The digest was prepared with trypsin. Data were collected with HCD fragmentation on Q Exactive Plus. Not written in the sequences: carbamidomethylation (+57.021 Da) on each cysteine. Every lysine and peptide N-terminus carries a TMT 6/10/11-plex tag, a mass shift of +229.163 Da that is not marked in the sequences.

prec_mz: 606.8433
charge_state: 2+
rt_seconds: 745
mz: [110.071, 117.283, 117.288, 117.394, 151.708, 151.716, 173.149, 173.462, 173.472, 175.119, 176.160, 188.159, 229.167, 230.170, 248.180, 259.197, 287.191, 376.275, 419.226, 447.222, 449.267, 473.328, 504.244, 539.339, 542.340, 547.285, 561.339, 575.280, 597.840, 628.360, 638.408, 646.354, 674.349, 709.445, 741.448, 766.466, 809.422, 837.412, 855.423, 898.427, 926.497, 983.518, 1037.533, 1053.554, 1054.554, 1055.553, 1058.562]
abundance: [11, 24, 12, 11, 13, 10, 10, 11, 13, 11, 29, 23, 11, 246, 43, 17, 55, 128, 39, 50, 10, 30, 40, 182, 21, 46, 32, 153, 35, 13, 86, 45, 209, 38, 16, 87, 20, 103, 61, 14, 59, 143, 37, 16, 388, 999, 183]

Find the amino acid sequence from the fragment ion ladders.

Precursor (2+) at m/z 606.8433: neutral mass 1211.672 Da.

Starting from water plus a proton (19.018), the y series reads from the C-terminus:
y1 376.275: +357.257 = K(+229.16)
y2 539.339: +163.064 = Y
y3 638.408: +99.069 = V
y4 709.445: +71.037 = A
y5 766.466: +57.021 = G
y6 926.497: +160.031 = C(+57.02)
Subtract the last y ion from the whole peptide (MH+): 286.18 = G with the terminal +229.16

b series, N-terminal end first, starting from the mass of a proton (1.007):
b1 287.191: +286.184 = G with the terminal +229.16
b2 447.222: +160.031 = C(+57.02)
b3 504.244: +57.022 = G
b4 575.280: +71.036 = A
b5 674.349: +99.069 = V
b6 837.412: +163.063 = Y
From the final b ion to the whole peptide (MH+ minus water): 357.26 = K(+229.16)

Peptide matched to the spectrum: GCGAVYK, computed mass 1211.674 Da.

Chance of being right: 99%
Labelled peaks: 230.17 [whole tag] | 259.20 [a1] | 287.19 [b1] | 376.28 [y1] | 419.23 [a2] | 447.22 [b2] | 504.24 [b3] | 539.34 [y2] | 547.29 [a4] | 575.28 [b4] | 597.84 [prec-H2O++] | 638.41 [y3] | 646.35 [a5] | 674.35 [b5] | 709.45 [y4] | 766.47 [y5] | 809.42 [a6] | 837.41 [b6] | 926.50 [y6]